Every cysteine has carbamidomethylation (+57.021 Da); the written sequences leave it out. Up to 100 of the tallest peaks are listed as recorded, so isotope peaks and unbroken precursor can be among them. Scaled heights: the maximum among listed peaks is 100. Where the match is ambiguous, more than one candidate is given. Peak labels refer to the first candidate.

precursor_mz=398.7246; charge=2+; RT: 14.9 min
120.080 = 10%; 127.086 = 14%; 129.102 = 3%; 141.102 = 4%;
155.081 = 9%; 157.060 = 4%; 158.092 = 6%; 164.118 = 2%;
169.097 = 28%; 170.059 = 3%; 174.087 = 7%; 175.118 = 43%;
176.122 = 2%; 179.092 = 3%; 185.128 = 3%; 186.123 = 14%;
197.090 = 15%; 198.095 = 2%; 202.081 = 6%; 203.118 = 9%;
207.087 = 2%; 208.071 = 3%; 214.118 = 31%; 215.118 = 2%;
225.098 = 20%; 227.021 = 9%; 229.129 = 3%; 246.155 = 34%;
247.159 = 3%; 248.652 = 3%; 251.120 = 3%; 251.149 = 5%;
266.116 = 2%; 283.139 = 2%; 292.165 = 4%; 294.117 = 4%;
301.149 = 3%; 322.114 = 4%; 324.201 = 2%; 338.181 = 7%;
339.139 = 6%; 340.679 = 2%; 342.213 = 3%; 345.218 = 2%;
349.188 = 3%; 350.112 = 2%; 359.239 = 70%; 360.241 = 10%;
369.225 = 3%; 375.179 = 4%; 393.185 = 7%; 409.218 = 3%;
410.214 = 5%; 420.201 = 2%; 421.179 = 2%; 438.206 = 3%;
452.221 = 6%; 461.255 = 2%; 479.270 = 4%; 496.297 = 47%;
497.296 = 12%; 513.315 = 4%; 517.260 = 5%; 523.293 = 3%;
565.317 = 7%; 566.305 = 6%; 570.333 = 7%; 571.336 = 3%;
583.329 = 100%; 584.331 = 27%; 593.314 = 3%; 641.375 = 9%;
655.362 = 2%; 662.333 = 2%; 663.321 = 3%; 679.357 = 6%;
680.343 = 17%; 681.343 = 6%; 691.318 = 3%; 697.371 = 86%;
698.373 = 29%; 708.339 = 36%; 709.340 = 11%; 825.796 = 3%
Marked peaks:
583.329: y5
697.371: y6
359.239: y3
496.297: y4
175.118: y1
246.155: y2
214.118: b2
698.373: y6 isotope
584.331: y5 isotope
225.098: SH internal
680.343: y6-NH3
197.090: b2-NH3
186.123: a2
497.296: y4 isotope
360.241: y3 isotope
338.181: SHL internal
174.087: NS-CO internal
565.317: y5-H2O
681.343: y6-NH3 isotope
202.081: NS internal
452.221: NSHL internal
158.092: y1-NH3
566.305: y5-NH3
339.139: NSH internal
679.357: y6-H2O
251.149: HL internal
410.214: a4
479.270: y4-NH3
292.165: y5++
342.213: y3-NH3
248.652: y4++
301.149: b3
349.188: y6++
229.129: y2-NH3
438.206: b4
409.218: SHLA internal
185.128: LA internal
247.159: y2 isotope
420.201: b4-H2O
340.679: y6-NH3++
176.122: y1 isotope
283.139: b3-H2O
421.179: b4-NH3
198.095: b2-NH3 isotope
207.087: SH-H2O internal
Putative peptide: VNSHLAR (secure)
PTMs: none | Precursor error: -0.6 ppm | Bonds covered: 6 of 6 | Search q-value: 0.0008 | Precursor neutral mass: 795.435 Da | Peptide ends: one end was not made by the enzyme

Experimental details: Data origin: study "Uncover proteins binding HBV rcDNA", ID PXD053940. The sample analysed here came from Homo sapiens. Sample conditions: strain: HepG2-NTCP-K7; material: cell extract; time: 5 min; extract: streptavidin bead pull-down, urea elution. Peptides were generated by digestion with trypsin. Instrument = Orbitrap Exploris 480; fragmentation = HCD.